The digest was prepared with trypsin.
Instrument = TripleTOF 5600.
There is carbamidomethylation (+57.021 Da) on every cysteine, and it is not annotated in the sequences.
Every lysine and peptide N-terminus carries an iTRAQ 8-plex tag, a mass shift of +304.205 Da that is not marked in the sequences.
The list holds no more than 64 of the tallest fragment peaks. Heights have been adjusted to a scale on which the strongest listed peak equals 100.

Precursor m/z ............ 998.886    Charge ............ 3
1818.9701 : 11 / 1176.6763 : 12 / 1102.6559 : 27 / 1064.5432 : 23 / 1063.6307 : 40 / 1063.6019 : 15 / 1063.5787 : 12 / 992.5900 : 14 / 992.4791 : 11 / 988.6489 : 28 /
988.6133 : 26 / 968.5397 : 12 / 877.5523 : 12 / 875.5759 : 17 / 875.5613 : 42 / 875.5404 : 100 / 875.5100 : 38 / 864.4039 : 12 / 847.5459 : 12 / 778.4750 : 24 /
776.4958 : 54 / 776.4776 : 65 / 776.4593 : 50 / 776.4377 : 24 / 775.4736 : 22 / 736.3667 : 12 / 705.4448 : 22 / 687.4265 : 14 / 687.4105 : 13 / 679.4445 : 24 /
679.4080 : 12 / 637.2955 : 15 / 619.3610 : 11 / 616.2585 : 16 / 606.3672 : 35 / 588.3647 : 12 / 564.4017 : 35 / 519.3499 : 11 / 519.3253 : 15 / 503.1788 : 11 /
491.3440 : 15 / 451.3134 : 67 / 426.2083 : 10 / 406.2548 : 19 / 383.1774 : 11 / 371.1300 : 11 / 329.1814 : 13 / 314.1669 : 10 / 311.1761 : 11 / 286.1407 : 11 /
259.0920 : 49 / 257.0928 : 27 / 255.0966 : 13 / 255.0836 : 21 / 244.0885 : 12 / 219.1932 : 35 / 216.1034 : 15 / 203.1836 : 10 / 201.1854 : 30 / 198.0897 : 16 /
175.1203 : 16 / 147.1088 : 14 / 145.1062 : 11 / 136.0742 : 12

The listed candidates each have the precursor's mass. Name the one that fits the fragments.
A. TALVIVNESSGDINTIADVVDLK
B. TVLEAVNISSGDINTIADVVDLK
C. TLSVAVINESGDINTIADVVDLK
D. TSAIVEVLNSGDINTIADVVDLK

C (TLSVAVINESGDINTIADVVDLK). The b and y ions that match come to 7 for A, 7 for B, 14 for C and 8 for D.

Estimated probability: 99%
Ion assignments:
286.14: GDI internal
314.17: DVV internal
329.18: INT internal
406.25: b1
451.31: y1
491.34: a2
519.35: b2
564.40: y2
588.36: b3-H2O
606.37: b3
687.41: y10-H2O++
687.43: b4-H2O
705.44: b4
776.48: b5
847.55: a6
875.54: b6
877.55: y5
988.65: b7
992.59: y6
1063.63: y7
1102.66: b8
1818.97: b15